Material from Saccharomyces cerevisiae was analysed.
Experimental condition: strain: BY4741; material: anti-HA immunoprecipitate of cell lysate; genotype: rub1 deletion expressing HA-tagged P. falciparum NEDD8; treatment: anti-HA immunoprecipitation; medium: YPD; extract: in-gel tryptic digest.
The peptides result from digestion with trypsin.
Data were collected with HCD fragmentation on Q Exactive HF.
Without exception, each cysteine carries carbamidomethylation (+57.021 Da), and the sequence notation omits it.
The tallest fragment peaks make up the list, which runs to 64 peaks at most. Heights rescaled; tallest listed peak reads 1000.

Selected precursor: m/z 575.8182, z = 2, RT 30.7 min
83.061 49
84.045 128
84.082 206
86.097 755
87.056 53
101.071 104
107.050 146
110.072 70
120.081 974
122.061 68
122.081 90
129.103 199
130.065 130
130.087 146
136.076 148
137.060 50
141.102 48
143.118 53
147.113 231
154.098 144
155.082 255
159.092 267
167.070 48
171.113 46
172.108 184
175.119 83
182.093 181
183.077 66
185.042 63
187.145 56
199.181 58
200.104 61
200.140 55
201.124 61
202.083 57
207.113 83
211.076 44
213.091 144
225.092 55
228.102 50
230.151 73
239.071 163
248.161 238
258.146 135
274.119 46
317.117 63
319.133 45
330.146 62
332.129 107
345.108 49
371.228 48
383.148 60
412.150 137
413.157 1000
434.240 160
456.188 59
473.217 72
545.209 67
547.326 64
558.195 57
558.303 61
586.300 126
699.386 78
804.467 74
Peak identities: 120.08 [imm F]; 86.10 [imm L/I]; 159.09 [imm W]; 248.16 [y2]; 147.11 [y1]; 84.08 [imm K-NH3]; 129.10 [y1-H2O]; 172.11 [a2]; 182.09 [b2-H2O]; 434.24 [y3]; 130.09 [y1-NH3]; 258.15 [internal SGL]; 84.05 [imm Q-NH3]; 586.30 [b6-H2O]; 101.07 [a1]; 699.39 [b7-H2O]; 804.47 [y7]; 230.15 [y2-H2O]; 473.22 [b5-H2O]; 183.08 [b2-NH3]; 547.33 [y4]; 330.15 [b3-NH3]; 200.10 [b2]; 143.12 [internal GL-CO]; 371.23 [internal SGLL]; 171.11 [internal GL]
Top candidate: QAFSGLLWTK - confident
Matched intensity: 54% | Cleavages seen: 6 of 9 | From protein: Uncharacterized protein YMR196W (YMR196W, Q04336) | Species: Saccharomyces cerevisiae | Measured neutral mass: 1149.622 Da